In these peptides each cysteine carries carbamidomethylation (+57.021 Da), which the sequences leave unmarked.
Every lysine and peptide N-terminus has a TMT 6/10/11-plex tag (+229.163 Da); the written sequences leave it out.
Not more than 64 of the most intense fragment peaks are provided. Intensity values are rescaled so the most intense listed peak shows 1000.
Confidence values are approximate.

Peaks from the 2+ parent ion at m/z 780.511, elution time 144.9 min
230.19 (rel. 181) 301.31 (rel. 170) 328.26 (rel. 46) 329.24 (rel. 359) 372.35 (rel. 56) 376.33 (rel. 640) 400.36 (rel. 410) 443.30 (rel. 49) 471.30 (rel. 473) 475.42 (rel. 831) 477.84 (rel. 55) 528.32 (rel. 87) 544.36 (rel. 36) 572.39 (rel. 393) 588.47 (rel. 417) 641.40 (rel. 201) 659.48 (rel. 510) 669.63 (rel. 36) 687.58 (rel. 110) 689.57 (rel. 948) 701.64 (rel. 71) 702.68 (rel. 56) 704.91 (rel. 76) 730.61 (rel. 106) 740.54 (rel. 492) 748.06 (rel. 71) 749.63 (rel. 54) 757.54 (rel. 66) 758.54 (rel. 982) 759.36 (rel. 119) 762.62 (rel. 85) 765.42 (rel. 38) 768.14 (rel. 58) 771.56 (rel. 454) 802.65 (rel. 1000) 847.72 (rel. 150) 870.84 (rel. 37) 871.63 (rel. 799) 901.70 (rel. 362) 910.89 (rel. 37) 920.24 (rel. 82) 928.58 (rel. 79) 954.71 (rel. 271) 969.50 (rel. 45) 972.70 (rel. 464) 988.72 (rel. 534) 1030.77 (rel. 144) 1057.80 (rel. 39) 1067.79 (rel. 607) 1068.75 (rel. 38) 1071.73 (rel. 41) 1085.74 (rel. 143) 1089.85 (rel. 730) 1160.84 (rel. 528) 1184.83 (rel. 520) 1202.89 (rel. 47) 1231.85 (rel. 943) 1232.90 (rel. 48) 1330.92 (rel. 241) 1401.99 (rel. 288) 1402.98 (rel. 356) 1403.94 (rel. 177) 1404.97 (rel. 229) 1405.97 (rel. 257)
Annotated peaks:
* 376.33 = y1 +K
* 475.42 = y2 +V
* 588.47 = y3 +I
* 689.57 = y4 +T
* 802.65 = y5 +I
* 901.70 = y6 +V
* 988.72 = y7 +S
* 1089.85 = y8 +T
* 1160.84 = y9 +A
* 1231.85 = y10 +A
* 329.24 = b1 +V
* 400.36 = b2 +A
* 471.30 = b3 +A
* 572.39 = b4 +T
* 659.48 = b5 +S
* 758.54 = b6 +V
* 871.63 = b7 +I
* 972.70 = b8 +T
* 1085.74 = b9 +I
* 1184.83 = b10 +V
* 1071.73 = y8-H2O
* 641.40 = b5-H2O
* 740.54 = b6-H2O
* 954.71 = b8-H2O
* 301.31 = a1
* 372.35 = a2
* 443.30 = a3
* 544.36 = a4
* 730.61 = a6
* 1057.80 = a9
* 771.56 = precursor-H2O++
* 759.36 = b6 isotope
* 1232.90 = y10 isotope
Assignment: VAATSVITIVK - very strong, 99%
PTMs: only the fixed ones; Molecular formula: C66[13C]8H132N14[15N]2O19; Calculated monoisotopic mass: 1559.0064 Da; Backbone bonds with an ion: 10 of 10; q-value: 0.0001; Order taken from the database: none

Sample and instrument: Biological source: Homo sapiens. The peptides result from digestion with trypsin. Peptides were fragmented with CID and the spectra were recorded on Orbitrap Fusion Lumos. Fragment masses are of low resolution, good to about 0.5 m/z.